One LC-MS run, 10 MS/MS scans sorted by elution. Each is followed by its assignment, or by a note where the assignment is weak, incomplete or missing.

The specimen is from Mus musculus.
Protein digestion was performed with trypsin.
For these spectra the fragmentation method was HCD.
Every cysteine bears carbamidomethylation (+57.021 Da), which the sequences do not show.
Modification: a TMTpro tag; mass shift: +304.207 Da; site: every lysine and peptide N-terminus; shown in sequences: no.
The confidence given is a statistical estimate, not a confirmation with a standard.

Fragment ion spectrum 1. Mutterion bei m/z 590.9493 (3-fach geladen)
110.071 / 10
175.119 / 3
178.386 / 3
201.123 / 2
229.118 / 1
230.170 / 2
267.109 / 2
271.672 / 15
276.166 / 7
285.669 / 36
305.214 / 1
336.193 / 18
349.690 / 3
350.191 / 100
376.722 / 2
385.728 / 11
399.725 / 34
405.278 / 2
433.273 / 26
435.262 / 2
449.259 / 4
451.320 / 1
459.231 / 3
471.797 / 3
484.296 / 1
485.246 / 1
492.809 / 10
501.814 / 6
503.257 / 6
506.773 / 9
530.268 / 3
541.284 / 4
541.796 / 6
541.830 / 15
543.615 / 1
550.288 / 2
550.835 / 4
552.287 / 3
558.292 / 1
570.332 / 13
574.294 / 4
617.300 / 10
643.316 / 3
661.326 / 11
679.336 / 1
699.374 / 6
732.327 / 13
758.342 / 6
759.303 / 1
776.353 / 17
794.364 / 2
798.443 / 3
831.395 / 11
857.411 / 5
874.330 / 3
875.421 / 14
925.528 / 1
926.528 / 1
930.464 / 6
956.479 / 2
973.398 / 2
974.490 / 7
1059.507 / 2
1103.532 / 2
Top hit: QHEVVDSAGTS[Phospho]TR (confidence 70%) / QHEVVDSAGT[Phospho]STR (confidence 20%)
Source protein: Solute carrier family 23 member 1 (Slc23a1, Q9Z2J0)
Species: Mus musculus
Ion assignments (first sequence): [(175.119, "y1"), (276.166, "y2"), (759.303, "y7"), (874.330, "y8"), (973.398, "y9"), (433.273, "b1"), (570.332, "b2"), (285.669, "b2++"), (699.374, "b3"), (350.191, "b3++"), (798.443, "b4"), (399.725, "b4++"), (449.259, "b5++"), (506.773, "b6++"), (550.288, "b7++"), (503.257, "y5-H3PO4"), (574.294, "y6-H3PO4"), (661.326, "y7-H3PO4"), (776.353, "y8-H3PO4"), (875.421, "y9-H3PO4"), (974.490, "y10-H3PO4"), (1103.532, "y11-H3PO4"), (541.284, "b7-H2O++"), (405.278, "a1"), (558.292, "p-H3PO4+++"), (201.123, "EV-CO internal"), (229.118, "EV internal"), (267.109, "HE internal"), (110.071, "Imm-H"), (305.214, "cleaved tag")]

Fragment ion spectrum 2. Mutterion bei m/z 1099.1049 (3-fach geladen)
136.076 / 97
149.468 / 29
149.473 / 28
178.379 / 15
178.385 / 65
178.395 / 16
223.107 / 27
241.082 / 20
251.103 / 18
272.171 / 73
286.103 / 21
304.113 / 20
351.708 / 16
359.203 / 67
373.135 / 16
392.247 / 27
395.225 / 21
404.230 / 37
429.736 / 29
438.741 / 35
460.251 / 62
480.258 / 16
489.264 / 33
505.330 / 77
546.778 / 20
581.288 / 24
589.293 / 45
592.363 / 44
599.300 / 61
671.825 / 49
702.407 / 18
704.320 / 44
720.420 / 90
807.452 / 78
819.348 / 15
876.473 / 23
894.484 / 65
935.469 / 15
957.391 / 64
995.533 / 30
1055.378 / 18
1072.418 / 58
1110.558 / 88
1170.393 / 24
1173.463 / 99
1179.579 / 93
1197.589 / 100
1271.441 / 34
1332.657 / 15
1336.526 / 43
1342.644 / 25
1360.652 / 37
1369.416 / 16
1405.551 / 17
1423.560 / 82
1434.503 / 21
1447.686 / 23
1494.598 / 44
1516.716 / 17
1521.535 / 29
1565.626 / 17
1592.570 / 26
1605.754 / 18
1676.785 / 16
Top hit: SISQSSTDSYSSAASYTDS[Phospho]S[Phospho]DDETSPR (confidence 98%)
PTMs: phosphorylation on S19 and phosphorylation on S20
Monoisotopic mass: 3294.2935 Da
Source protein: Putative adenosylhomocysteinase 3 (Ahcyl2, Q68FL4)
Species: Mus musculus
Ion assignments: [(272.171, "y2"), (359.203, "y3"), (460.251, "y4"), (589.293, "y5"), (704.320, "y6"), (819.348, "y7"), (1369.416, "y11"), (392.247, "b1"), (505.330, "b2"), (592.363, "b3"), (720.420, "b4"), (807.452, "b5"), (894.484, "b6"), (995.533, "b7"), (1110.558, "b8"), (1197.589, "b9"), (1360.652, "b10"), (1447.686, "b11"), (1605.754, "b13"), (1676.785, "b14"), (1170.393, "y10-H3PO4"), (1271.441, "y11-H3PO4"), (1434.503, "y12-H3PO4"), (1521.535, "y13-H3PO4"), (1592.570, "y14-H3PO4"), (702.407, "b4-H2O"), (876.473, "b6-H2O"), (1179.579, "b9-H2O"), (1342.644, "b10-H2O"), (1516.716, "b12-H2O"), (1332.657, "a10"), (223.107, "SY-CO internal"), (251.103, "SY internal"), (286.103, "STD-H2O internal"), (304.113, "STD internal"), (136.076, "Imm-Y")]

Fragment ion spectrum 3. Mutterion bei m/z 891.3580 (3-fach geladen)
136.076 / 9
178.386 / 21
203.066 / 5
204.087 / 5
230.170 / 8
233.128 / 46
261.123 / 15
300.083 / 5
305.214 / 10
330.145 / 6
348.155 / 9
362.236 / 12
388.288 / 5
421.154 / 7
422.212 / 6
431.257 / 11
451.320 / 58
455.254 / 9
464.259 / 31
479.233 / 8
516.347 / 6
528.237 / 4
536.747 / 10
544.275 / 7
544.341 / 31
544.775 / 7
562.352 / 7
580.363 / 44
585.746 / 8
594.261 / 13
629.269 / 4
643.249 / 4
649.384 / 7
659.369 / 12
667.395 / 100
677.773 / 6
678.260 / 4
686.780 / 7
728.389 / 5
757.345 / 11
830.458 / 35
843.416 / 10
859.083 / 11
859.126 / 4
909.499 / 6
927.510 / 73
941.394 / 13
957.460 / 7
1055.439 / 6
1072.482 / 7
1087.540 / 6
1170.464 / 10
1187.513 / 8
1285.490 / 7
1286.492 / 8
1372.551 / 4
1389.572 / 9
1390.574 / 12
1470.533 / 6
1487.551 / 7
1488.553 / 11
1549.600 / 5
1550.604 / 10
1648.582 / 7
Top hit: GS[Phospho]LDS[Phospho]DNDDSDCPYSEK (confidence 99%)
PTMs: phosphorylation on S2 and phosphorylation on S5
Monoisotopic mass: 2671.0531 Da
Source protein: Electrogenic sodium bicarbonate cotransporter 1 (Slc4a4, O88343)
Species: Mus musculus
Ion assignments: [(451.320, "y1"), (580.363, "y2"), (667.395, "y3"), (830.458, "y4"), (927.510, "y5"), (464.259, "y5++"), (1087.540, "y6"), (544.275, "y6++"), (362.236, "b1"), (757.345, "b4"), (562.352, "y2-H2O"), (649.384, "y3-H2O"), (909.499, "y5-H2O"), (455.254, "y5-H2O++"), (431.257, "b2-H3PO4"), (544.341, "b3-H3PO4"), (659.369, "b4-H3PO4"), (941.394, "b6-H3PO4"), (1055.439, "b7-H3PO4"), (1170.464, "b8-H3PO4"), (1285.490, "b9-H3PO4"), (1487.551, "b11-H3PO4"), (203.066, "DS internal"), (233.128, "PY-CO internal"), (261.123, "PY internal"), (330.145, "PYS-H2O internal"), (348.155, "PYS internal"), (421.154, "CPY internal"), (136.076, "Imm-Y"), (305.214, "cleaved tag"), (544.775, "y6++ iso1"), (1286.492, "b9-H3PO4 iso1"), (1488.553, "b11-H3PO4 iso1")]

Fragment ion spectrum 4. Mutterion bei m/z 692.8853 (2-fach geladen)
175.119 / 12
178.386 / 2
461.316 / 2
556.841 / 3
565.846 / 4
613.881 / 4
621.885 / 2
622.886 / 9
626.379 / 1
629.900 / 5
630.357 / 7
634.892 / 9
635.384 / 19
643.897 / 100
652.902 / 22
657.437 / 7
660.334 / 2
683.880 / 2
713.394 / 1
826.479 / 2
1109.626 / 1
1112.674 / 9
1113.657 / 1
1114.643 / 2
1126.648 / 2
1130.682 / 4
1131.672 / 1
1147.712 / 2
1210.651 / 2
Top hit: RLT[Phospho]GGLLDR (confidence 99%)
PTMs: phosphorylation on T3
Monoisotopic mass: 1383.7560 Da
Source protein: Ankyrin-3 (Ank3, G5E8K5)
Species: Mus musculus
Ion assignments: [(175.119, "y1"), (630.357, "y6"), (461.316, "b1"), (1210.651, "b8"), (713.394, "y7-H3PO4"), (826.479, "y8-H3PO4"), (657.437, "b3-H3PO4"), (1112.674, "b8-H3PO4"), (556.841, "b8-H3PO4++"), (643.897, "p-H3PO4++"), (683.880, "p-H2O++")]

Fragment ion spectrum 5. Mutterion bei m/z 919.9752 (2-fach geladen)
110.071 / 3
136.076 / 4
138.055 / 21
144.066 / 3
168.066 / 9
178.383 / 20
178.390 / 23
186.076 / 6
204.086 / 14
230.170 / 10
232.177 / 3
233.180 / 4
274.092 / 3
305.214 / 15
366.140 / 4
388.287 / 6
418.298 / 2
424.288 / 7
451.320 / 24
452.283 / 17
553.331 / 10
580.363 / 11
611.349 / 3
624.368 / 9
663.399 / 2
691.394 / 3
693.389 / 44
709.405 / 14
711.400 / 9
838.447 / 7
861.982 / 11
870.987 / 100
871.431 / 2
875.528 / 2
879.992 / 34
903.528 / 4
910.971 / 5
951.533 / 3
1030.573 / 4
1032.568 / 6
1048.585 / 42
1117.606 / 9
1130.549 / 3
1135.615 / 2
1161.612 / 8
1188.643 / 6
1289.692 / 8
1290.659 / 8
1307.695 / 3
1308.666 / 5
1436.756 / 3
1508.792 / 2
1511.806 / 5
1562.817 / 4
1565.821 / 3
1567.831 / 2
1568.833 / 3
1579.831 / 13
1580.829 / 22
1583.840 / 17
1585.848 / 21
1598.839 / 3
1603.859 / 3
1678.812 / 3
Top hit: FTAS[Phospho]PLEEEK (confidence 99%)
PTMs: phosphorylation on S4
Monoisotopic mass: 1837.9360 Da
Source protein: Biliverdin reductase A (Blvra, Q9CY64)
Species: Mus musculus
Ion assignments: [(451.320, "y1"), (580.363, "y2"), (709.405, "y3"), (838.447, "y4"), (951.533, "y5"), (1048.585, "y6"), (452.283, "b1"), (553.331, "b2"), (624.368, "b3"), (1130.549, "b7"), (691.394, "y3-H2O"), (1030.573, "y6-H2O"), (1117.606, "y7-H3PO4"), (1188.643, "y8-H3PO4"), (1289.692, "y9-H3PO4"), (693.389, "b4-H3PO4"), (903.528, "b6-H3PO4"), (1032.568, "b7-H3PO4"), (1161.612, "b8-H3PO4"), (1290.659, "b9-H3PO4"), (424.288, "a1"), (870.987, "p-H3PO4++"), (910.971, "p-H2O++"), (305.214, "cleaved tag")]

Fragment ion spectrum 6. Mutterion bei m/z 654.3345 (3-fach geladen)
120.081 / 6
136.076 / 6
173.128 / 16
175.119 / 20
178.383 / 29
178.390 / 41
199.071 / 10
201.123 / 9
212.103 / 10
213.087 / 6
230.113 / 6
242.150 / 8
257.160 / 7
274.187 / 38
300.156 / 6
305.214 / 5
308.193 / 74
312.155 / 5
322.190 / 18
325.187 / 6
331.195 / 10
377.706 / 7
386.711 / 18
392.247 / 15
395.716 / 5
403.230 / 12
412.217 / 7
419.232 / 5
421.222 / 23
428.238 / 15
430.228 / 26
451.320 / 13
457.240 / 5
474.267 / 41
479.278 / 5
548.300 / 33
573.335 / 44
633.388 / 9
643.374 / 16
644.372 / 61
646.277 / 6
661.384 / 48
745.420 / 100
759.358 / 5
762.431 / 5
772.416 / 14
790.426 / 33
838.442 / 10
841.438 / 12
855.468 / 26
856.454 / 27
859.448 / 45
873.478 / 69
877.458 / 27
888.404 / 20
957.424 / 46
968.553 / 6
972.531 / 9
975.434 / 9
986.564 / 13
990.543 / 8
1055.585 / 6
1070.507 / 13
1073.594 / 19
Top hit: SSS[Phospho]LESLQTAVAEVR (confidence 85%) / SS[Phospho]SLESLQTAVAEVR (confidence 10%)
PTMs: phosphorylation on S3
Monoisotopic mass: 1959.9839 Da
Source protein: Partitioning defective 3 homolog B (Pard3b, Q9CSB4)
Species: Mus musculus
Ion assignments (first sequence): [(175.119, "y1"), (274.187, "y2"), (403.230, "y3"), (474.267, "y4"), (573.335, "y5"), (644.372, "y6"), (745.420, "y7"), (873.478, "y8"), (986.564, "y9"), (1073.594, "y10"), (392.247, "b1"), (479.278, "b2"), (646.277, "b3"), (759.358, "b4"), (888.404, "b5"), (975.434, "b6"), (257.160, "y2-NH3"), (457.240, "y4-NH3"), (855.468, "y8-H2O"), (856.454, "y8-NH3"), (428.238, "y8-H2O++"), (968.553, "y9-H2O"), (1055.585, "y10-H2O"), (548.300, "b3-H3PO4"), (661.384, "b4-H3PO4"), (790.426, "b5-H3PO4"), (877.458, "b6-H3PO4"), (957.424, "b6-H2O"), (990.543, "b7-H3PO4"), (1070.507, "b7-H2O"), (173.128, "SL-CO internal"), (201.123, "SL internal"), (212.103, "QT-H2O internal"), (230.113, "QT internal"), (242.150, "LQ internal"), (300.156, "VAE internal"), (430.228, "SLQT internal"), (305.214, "cleaved tag")]

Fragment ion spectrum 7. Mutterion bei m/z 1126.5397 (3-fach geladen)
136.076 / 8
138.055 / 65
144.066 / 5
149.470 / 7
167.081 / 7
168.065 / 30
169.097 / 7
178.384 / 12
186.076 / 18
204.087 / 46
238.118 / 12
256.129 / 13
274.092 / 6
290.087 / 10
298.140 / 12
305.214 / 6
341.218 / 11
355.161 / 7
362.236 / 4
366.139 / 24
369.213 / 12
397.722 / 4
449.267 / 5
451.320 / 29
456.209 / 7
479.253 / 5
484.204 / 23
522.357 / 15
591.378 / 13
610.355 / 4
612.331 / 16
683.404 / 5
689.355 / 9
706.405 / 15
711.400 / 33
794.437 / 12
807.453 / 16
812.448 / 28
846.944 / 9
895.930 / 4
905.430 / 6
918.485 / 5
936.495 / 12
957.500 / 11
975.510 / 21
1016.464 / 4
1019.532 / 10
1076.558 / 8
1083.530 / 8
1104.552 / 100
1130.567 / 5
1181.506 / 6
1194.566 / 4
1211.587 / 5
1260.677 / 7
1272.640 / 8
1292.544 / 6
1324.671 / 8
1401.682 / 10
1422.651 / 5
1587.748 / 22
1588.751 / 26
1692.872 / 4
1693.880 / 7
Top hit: GSYVTYEPAEGEPSAILQM[Oxidation]ETDS[Phospho]AK (confidence 99%)
PTMs: oxidation on M19 and phosphorylation on S23
Monoisotopic mass: 3376.5919 Da
Source protein: Small cell adhesion glycoprotein (Smagp, Q99KC7)
Species: Mus musculus
Ion assignments: [(451.320, "y1"), (522.357, "y2"), (689.355, "y3"), (905.430, "y5"), (1181.506, "y7"), (1422.651, "y9"), (895.930, "y13++"), (362.236, "b1"), (449.267, "b2"), (612.331, "b3"), (711.400, "b4"), (812.448, "b5"), (975.510, "b6"), (1104.552, "b7"), (1272.640, "b9"), (1401.682, "b10"), (1587.748, "b12"), (591.378, "y3-H3PO4"), (706.405, "y4-H3PO4"), (807.453, "y5-H3PO4"), (936.495, "y6-H3PO4"), (1016.464, "y6-H2O"), (1083.530, "y7-H3PO4"), (1211.587, "y8-H3PO4"), (1292.544, "y8-NH3"), (1324.671, "y9-H3PO4"), (1588.751, "y11-H2O"), (1692.872, "y13-H3PO4"), (846.944, "y13-H3PO4++"), (794.437, "b5-H2O"), (957.500, "b6-H2O"), (683.404, "a4"), (1076.558, "a7"), (169.097, "PA internal"), (238.118, "PSA-H2O internal"), (256.129, "PSA internal"), (298.140, "EPA internal"), (355.161, "PAEG internal"), (369.213, "PSAI internal"), (484.204, "PAEGE internal"), (610.355, "PSAILQ internal"), (136.076, "Imm-Y"), (305.214, "cleaved tag"), (1693.880, "y13-H3PO4 iso1")]

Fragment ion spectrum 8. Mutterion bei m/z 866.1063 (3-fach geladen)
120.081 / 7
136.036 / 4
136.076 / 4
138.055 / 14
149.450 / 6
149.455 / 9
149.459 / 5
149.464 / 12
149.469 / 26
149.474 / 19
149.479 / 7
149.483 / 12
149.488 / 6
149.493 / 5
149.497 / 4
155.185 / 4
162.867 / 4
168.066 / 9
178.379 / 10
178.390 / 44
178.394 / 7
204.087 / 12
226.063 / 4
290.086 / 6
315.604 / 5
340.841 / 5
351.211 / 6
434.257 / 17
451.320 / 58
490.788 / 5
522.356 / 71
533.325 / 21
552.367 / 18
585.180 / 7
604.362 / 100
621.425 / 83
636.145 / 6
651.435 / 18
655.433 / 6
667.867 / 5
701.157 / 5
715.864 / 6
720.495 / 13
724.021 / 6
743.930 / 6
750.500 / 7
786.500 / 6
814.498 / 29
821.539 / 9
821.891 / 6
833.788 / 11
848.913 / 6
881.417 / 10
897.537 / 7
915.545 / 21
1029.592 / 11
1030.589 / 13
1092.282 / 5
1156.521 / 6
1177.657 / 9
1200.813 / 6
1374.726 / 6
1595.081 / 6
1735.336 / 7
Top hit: EVAPLTNFS[Phospho]DSDDTVVAK (confidence 50%) / EVAPLTNFSDS[Phospho]DDTVVAK (confidence 45%)
Source protein: G patch domain-containing protein 2-like (Gpatch2l, Q6PE65)
Species: Mus musculus
Ion assignments (first sequence): [(451.320, "y1"), (522.356, "y2"), (621.425, "y3"), (720.495, "y4"), (821.539, "y5"), (434.257, "b1"), (533.325, "b2"), (604.362, "b3"), (814.498, "b5"), (915.545, "b6"), (1029.592, "b7"), (897.537, "b6-H2O"), (786.500, "a5"), (120.081, "Imm-F"), (1030.589, "b7 iso1")]

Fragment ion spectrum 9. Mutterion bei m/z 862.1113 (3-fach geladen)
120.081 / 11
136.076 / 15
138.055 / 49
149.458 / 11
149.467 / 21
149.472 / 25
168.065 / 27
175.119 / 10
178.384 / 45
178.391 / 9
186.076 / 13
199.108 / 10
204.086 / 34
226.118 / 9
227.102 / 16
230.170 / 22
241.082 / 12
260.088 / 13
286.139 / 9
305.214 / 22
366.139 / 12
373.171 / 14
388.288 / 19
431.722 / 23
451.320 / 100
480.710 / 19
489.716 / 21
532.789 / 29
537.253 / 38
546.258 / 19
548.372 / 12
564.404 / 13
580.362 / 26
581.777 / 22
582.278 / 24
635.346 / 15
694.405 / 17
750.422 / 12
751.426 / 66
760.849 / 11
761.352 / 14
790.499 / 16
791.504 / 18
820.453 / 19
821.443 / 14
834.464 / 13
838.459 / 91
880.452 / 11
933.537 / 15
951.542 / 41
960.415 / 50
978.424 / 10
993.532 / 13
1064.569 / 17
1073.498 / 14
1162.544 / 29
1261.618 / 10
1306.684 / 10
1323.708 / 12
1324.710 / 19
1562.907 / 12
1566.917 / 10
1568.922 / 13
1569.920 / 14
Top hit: GGSFS[Phospho]GTLAVSDGLLSGNEK (confidence 65%) / GGS[Phospho]FSGTLAVSDGLLSGNEK (confidence 35%)
Source protein: Keratin, type I cytoskeletal 19 (Krt19, P19001)
Species: Mus musculus
Ion assignments (first sequence): [(451.320, "y1"), (580.362, "y2"), (694.405, "y3"), (751.426, "y4"), (838.459, "y5"), (951.542, "y6"), (1323.708, "y10"), (978.424, "b7"), (1162.544, "b9"), (1261.618, "b10"), (820.453, "y5-H2O"), (933.537, "y6-H2O"), (1306.684, "y10-NH3"), (635.346, "b4-H2O"), (880.452, "b7-H3PO4"), (960.415, "b7-H2O"), (993.532, "b8-H3PO4"), (1073.498, "b8-H2O"), (1064.569, "b9-H3PO4"), (260.088, "SDG internal"), (286.139, "DGL internal"), (373.171, "AVSD internal"), (120.081, "Imm-F"), (305.214, "cleaved tag"), (821.443, "y5-H2O iso1"), (1324.710, "y10 iso1")]

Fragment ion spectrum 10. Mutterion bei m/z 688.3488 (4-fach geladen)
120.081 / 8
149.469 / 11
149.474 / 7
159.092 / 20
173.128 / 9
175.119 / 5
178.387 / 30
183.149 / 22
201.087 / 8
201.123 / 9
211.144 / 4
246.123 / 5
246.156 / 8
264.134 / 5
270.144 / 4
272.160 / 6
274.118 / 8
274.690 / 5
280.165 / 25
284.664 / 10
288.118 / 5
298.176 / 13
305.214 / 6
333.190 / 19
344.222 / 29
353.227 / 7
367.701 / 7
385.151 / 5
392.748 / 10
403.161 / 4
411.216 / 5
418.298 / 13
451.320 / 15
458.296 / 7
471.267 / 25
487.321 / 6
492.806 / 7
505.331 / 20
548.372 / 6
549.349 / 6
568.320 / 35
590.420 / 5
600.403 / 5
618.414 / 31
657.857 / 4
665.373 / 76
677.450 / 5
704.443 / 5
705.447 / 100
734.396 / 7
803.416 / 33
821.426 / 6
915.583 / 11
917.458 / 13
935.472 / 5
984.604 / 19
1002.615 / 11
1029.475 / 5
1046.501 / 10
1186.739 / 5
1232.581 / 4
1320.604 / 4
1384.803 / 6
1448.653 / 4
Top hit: LSLSPISLAESWENSS[Phospho]PPPQAR (confidence 98%)
PTMs: phosphorylation on S16
Monoisotopic mass: 2749.3649 Da
Source protein: Predicted gene 7694 (Gm7694, J3QNH8)
Species: Mus musculus
Ion assignments: [(175.119, "y1"), (246.156, "y2"), (471.267, "y4"), (568.320, "y5"), (284.664, "y5++"), (665.373, "y6"), (333.190, "y6++"), (418.298, "b1"), (505.331, "b2"), (618.414, "b3"), (705.447, "b4"), (915.583, "b6"), (1002.615, "b7"), (1186.739, "b9"), (734.396, "y7-H3PO4"), (367.701, "y7-H3PO4++"), (821.426, "y8-H3PO4"), (411.216, "y8-H3PO4++"), (935.472, "y9-H3PO4"), (487.321, "b2-H2O"), (600.403, "b3-H2O"), (984.604, "b7-H2O"), (1384.803, "b11-H2O"), (590.420, "a3"), (677.450, "a4"), (917.458, "p+++"), (173.128, "SL-CO internal"), (183.149, "PI-CO internal"), (201.087, "AE internal"), (201.123, "SL internal"), (211.144, "PI internal"), (246.123, "SW-CO internal"), (272.160, "SLA internal"), (274.118, "SW internal"), (280.165, "LSP-H2O internal"), (288.118, "AES internal"), (298.176, "LSP internal"), (385.151, "ESW-H2O internal"), (403.161, "ESW internal"), (159.092, "Imm-W"), (305.214, "cleaved tag")]